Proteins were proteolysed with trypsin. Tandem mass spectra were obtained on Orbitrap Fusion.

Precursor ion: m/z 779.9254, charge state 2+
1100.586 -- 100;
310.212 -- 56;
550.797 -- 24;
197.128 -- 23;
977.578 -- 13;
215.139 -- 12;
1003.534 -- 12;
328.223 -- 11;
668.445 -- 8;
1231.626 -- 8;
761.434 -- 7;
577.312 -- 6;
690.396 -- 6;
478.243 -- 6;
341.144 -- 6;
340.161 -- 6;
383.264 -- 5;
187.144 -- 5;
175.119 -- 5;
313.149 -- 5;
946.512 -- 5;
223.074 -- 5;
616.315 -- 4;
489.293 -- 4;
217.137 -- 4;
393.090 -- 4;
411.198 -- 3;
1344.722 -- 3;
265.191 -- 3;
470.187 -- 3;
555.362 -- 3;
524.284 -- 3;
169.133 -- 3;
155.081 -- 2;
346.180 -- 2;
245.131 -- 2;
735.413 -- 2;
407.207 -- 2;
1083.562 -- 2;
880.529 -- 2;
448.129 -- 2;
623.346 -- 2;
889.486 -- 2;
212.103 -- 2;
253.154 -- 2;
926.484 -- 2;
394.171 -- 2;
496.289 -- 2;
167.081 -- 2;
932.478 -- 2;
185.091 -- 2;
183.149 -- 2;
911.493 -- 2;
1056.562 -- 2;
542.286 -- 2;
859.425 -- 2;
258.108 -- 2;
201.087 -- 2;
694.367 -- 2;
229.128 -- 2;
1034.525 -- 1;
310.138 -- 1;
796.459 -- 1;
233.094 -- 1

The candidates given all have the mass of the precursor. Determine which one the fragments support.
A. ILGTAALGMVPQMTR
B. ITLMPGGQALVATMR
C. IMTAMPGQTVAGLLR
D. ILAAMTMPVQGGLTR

B, i.e. ITLMPGGQALVATMR.

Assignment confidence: confident
Marked peaks: 1100.59: y11, 310.21: b3-H2O, 550.80: y11++, 197.13: b2-H2O, 215.14: b2, 1003.53: y10, 328.22: b3, 1231.63: y12, 761.43: y7, 577.31: y5, 690.40: y6, 478.24: y4, 340.16: internal PGGQ, 187.14: a2, 175.12: y1, 946.51: y9, 616.32: y12++, 217.14: internal LM-CO, 411.20: internal PGGQA, 1344.72: y13, 524.28: internal PGGQAL, 155.08: internal PG, 346.18: internal TLM, 245.13: internal LM, 407.21: y3, 1083.56: y11-NH3, 889.49: y8, 212.10: internal PGG, 542.29: y11-NH3++, 233.09: internal TM